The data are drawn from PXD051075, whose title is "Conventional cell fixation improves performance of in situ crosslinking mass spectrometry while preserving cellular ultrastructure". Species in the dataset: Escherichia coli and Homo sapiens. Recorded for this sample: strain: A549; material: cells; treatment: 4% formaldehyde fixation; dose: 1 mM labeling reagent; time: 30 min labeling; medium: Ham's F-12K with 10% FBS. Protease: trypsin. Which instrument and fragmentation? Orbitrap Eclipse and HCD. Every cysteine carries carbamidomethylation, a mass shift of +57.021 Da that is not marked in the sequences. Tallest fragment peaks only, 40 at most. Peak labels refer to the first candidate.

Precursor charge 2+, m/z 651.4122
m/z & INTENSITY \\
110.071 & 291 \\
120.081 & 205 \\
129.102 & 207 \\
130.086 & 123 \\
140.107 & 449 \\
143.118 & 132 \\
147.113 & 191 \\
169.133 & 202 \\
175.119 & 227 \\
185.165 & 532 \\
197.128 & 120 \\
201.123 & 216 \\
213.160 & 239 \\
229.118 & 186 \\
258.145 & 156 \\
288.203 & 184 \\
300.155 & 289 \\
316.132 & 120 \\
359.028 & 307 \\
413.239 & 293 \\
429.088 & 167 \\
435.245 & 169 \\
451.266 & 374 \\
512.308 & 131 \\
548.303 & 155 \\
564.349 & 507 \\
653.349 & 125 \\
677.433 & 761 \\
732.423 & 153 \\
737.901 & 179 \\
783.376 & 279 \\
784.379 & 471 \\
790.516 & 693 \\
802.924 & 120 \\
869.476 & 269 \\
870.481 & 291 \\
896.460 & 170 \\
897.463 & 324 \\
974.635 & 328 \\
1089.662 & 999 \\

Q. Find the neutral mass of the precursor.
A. Result 1300.810 Da; calc: (m/z − 1.00728) × 2.

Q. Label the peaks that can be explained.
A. 175.119 y1 +R; 288.203 y2 +L; 451.266 y3 +Y; 564.349 y4 +L; 677.433 y5 +L; 790.516 y6 +L; 974.635 y7 +K[+56.0262]; 1089.662 y8 +D; 213.160 b2 +VL; 512.308 b4 +DK[+56.0262]; 185.165 a2; 201.123 int. LD-28; 229.118 int. LD; 300.155 int. DK[+56.0262]; 413.239 int. LDK[+56.0262]

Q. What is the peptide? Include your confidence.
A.
  VLDK[+56.0262]LLLYLR (confidence 90%)

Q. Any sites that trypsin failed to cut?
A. There are none.

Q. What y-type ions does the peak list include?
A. y1, y2, y3, y4, y5, y6, y7 and y8.